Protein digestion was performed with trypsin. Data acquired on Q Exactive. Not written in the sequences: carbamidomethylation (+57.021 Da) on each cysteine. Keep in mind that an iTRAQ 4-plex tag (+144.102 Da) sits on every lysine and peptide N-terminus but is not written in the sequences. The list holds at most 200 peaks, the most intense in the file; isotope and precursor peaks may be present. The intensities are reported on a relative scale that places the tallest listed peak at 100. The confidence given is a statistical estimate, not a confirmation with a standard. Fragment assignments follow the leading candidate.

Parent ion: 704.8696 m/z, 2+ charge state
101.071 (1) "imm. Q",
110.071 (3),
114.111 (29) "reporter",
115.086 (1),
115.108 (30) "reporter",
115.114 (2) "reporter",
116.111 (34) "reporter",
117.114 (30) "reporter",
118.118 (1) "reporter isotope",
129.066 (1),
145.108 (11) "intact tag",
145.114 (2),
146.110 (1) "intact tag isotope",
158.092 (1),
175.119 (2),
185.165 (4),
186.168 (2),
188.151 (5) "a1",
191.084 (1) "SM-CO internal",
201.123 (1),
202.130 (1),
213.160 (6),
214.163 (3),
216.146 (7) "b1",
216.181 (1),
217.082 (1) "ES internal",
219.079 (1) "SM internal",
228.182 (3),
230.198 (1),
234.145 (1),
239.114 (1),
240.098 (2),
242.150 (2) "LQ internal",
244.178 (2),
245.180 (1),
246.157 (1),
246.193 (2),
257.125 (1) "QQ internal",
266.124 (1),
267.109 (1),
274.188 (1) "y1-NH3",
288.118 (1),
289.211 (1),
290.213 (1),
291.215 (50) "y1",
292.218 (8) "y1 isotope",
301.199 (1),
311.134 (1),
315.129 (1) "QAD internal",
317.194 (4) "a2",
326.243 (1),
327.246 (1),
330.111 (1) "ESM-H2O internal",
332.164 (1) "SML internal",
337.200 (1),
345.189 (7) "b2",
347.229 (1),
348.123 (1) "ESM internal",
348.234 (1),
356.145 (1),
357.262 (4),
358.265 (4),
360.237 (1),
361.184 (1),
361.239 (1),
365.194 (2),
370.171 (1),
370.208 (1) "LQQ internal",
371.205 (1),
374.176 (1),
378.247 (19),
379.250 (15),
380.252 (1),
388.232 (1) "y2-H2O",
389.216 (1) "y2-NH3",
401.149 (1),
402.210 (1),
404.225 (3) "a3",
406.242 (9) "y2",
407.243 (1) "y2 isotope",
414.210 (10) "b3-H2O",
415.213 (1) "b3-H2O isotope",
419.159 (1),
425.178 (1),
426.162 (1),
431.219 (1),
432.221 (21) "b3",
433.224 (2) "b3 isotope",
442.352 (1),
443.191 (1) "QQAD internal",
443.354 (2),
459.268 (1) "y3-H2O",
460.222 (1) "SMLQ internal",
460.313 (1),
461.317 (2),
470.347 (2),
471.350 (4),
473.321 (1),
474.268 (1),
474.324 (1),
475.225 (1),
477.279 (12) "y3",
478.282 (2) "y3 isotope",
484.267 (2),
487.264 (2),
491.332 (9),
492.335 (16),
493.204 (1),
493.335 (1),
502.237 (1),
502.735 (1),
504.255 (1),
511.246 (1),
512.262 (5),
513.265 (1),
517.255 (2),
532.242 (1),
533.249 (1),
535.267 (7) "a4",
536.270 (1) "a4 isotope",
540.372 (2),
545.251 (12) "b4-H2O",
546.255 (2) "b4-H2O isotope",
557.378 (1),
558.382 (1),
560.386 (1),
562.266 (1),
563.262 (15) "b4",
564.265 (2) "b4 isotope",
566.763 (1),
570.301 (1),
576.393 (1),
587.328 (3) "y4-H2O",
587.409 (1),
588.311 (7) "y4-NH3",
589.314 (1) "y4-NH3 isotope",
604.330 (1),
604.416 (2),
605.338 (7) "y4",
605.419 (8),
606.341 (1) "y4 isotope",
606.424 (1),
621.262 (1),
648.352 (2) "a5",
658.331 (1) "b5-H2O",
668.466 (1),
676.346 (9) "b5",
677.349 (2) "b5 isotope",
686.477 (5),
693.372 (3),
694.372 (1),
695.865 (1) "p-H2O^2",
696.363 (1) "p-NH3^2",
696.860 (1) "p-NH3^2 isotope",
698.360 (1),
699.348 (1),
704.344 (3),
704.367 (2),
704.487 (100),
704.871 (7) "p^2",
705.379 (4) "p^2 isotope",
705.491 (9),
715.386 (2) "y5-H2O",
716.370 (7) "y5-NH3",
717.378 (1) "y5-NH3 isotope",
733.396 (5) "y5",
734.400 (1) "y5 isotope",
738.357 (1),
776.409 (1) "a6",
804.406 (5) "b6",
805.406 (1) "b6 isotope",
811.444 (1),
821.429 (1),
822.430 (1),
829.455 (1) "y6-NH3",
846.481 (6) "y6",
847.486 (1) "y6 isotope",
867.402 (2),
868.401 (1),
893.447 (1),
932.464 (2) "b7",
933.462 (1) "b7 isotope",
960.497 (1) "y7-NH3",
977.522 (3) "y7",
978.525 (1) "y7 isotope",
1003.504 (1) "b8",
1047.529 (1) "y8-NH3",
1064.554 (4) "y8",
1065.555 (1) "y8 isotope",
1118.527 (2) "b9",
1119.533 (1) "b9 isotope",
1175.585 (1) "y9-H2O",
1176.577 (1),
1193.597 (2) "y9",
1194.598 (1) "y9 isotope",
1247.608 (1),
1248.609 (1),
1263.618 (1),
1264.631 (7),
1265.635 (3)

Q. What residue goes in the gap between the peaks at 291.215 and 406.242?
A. Gap: 115.027 | Match: aspartate (D) | Residue mass: 115.027

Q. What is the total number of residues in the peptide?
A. A total of 10 residues.

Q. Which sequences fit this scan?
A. AESMLQQADK [99%]

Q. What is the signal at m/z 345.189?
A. Assignment for m/z 345.189: b2, i.e. the first 2 residues (AE), charge 1+.